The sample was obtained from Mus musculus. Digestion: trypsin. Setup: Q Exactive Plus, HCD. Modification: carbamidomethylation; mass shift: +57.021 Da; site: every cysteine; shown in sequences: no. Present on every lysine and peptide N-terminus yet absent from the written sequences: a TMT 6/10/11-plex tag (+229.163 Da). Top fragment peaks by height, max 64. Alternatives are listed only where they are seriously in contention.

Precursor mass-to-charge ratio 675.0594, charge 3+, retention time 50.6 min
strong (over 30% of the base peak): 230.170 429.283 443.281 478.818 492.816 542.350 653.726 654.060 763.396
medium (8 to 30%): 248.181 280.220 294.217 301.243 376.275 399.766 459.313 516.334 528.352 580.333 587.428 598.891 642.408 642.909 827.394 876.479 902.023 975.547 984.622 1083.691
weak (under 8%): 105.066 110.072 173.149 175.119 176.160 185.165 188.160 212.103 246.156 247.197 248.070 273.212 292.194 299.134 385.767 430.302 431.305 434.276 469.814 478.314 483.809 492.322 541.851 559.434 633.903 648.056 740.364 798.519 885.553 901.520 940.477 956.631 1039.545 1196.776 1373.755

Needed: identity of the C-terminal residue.
K = lysine.

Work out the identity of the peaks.
376.275 y1 +K, 580.333 y3 +GM(ox), 740.364 y4 +C, 827.394 y5 +S, 940.477 y6 +I, 1039.545 y7 +V, 587.428 b1 +K, 294.217 b1^2, 798.519 b3 +PN, 399.766 b3^2, 885.553 b4 +S, 443.281 b4^2, 984.622 b5 +V, 492.816 b5^2, 1083.691 b6 +V, 542.350 b6^2, 1196.776 b7 +I, 598.891 b7^2, 642.408 b8^2 +S, 459.313 y2-CH4SO, 516.334 y3-CH4SO, 763.396 y5-CH4SO, 876.479 y6-CH4SO, 975.547 y7-CH4SO, 434.276 b4-H2O^2, 483.809 b5-H2O^2, 559.434 a1, 956.631 a5, 653.726 parent-CH4SO^3, 212.103 internal-PN, 248.070 internal-SC, 299.134 internal-PNS, 230.170 intact tag, 642.909 b8^2 13C, 654.060 parent-CH4SO^3 13C

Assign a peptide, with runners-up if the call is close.
KPNSVVISCGM(ox)K [99%]

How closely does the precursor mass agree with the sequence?
Theory gives m/z 675.0598; the error is then -0.5 ppm.